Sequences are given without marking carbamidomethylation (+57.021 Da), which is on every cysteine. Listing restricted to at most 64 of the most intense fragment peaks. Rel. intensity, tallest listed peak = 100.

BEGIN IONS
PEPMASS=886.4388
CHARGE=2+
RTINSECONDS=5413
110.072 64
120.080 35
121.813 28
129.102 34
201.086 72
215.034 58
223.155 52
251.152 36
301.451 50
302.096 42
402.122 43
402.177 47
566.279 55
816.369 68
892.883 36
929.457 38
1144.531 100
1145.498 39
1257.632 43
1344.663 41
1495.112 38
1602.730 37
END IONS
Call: EALNSLSQLSYSASSSK (confidence 0.90)
PTMs: none
Calculated monoisotopic mass: 1770.8636 Da
Precursor mass error: -0.3 ppm
Explained intensity: 33%
Cleavages seen: 6 of 16
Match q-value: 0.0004
Precursor neutral mass: 1770.863 Da
Peak labels: 566.279 = y6, 816.369 = y8, 929.457 = y9, 1257.632 = y12, 1344.663 = y13, 201.086 = b2, 129.102 = y1-18

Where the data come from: Sampled organism(s): Sus scrofa domesticus. Digested with trypsin. Peptides were fragmented with HCD and the spectra were recorded on Q Exactive HF.